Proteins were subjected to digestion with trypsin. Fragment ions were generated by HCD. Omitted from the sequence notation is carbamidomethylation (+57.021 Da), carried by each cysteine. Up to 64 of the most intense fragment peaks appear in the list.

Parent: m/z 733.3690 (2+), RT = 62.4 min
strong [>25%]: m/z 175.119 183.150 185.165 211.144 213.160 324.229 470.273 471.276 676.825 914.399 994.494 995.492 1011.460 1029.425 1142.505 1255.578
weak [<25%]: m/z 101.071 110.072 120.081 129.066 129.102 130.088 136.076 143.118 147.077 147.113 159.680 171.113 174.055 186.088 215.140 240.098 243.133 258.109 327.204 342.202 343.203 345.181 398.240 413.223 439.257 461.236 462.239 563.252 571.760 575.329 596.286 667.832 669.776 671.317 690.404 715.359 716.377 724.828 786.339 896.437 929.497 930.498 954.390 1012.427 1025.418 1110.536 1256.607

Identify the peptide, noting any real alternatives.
{"IPLIDQDEETHR": "99%"}

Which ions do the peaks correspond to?
y1 175.119
y3 413.223
y5 671.317
y6 786.339
y7 914.399
y8 1029.425
y9 1142.505
y9++ 571.760
y10 1255.578
y11++ 676.825
b2 211.144
b3 324.229
y9-NH3++ 563.252
y11-H2O++ 667.832
a2 183.150
internal LID 342.202
internal PLID 439.257
immonium Q 101.071
immonium H 110.072

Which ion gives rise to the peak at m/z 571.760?
What appears at m/z 571.760 is y9++, namely the last 9 residues (IDQDEETHR), charge 2+.

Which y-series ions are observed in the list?
y1, y3, y5, y6, y7, y8, y9, y10 and y11.

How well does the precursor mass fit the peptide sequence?
The calculated m/z comes out at 733.3677, for an error of +1.8 ppm.

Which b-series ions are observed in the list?
b2 and b3.